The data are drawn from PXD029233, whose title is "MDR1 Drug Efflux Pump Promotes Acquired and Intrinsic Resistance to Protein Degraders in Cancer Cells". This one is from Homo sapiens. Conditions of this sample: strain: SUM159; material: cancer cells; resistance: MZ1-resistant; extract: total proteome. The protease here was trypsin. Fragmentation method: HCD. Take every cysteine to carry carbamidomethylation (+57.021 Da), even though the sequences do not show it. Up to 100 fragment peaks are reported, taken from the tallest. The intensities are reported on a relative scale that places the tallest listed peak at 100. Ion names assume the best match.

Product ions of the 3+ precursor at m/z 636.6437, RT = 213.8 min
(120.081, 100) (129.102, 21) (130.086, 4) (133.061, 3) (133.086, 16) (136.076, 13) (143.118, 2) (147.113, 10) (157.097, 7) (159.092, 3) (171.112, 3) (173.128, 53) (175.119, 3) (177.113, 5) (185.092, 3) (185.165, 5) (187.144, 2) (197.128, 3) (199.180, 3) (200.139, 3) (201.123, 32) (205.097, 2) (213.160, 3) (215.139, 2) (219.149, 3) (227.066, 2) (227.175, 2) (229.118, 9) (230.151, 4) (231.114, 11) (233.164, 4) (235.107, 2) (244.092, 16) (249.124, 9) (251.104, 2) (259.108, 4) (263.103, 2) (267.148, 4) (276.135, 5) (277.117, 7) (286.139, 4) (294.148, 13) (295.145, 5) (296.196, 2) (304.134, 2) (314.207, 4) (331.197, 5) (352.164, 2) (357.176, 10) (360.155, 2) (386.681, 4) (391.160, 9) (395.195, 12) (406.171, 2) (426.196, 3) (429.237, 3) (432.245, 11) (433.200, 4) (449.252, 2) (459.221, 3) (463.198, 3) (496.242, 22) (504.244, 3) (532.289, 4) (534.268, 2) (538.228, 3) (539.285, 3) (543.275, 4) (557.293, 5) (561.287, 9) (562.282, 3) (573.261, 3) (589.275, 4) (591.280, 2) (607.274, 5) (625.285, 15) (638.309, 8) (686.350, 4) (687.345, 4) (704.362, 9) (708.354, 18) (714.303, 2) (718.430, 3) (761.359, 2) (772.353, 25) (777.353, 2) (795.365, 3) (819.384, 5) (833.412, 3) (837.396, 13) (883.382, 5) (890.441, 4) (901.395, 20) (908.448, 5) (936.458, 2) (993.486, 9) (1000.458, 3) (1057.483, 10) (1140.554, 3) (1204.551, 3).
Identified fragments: [(147.113, "y1"), (294.148, "y2"), (395.195, "y3"), (496.242, "y4"), (625.285, "y5"), (772.353, "y6"), (386.681, "y6^2"), (901.395, "y7"), (1000.458, "y8"), (1057.483, "y9"), (1204.551, "y10"), (201.123, "b2"), (314.207, "b3"), (429.237, "b4"), (557.293, "b5"), (704.362, "b6"), (908.448, "b8"), (129.102, "y1-H2O"), (130.086, "y1-NH3"), (230.151, "y2-CH4SO"), (276.135, "y2-H2O"), (331.197, "y3-CH4SO"), (432.245, "y4-CH4SO"), (561.287, "y5-CH4SO"), (607.274, "y5-H2O"), (708.354, "y6-CH4SO"), (837.396, "y7-CH4SO"), (883.382, "y7-H2O"), (993.486, "y9-CH4SO"), (1140.554, "y10-CH4SO"), (296.196, "b3-H2O"), (539.285, "b5-H2O"), (686.350, "b6-H2O"), (833.412, "b7-H2O"), (890.441, "b8-H2O"), (173.128, "a2"), (157.097, "internal GV"), (199.180, "internal LI-CO"), (205.097, "internal FG"), (227.175, "internal LI"), (229.118, "internal ID"), (244.092, "internal DQ"), (249.124, "internal EF-CO"), (259.108, "internal EF-H2O"), (267.148, "internal FF-CO"), (277.117, "internal EF"), (286.139, "internal GVE"), (295.145, "internal FF"), (352.164, "internal FFG"), (357.176, "internal IDQ"), (391.160, "internal DQF"), (504.244, "internal IDQF"), (538.228, "internal DQFF"), (120.081, "immonium F")]
Top candidate: SLIDQFFGVEFETTM(+15.99)K (0.99)
Mods: oxidation on M15
Molecular formula: C87H130N18O28S
Calculated mass: 1906.9023 Da
Precursor mass error: +3.7 ppm
Share of listed intensity explained: 77%
Order taken from the database: S1-L2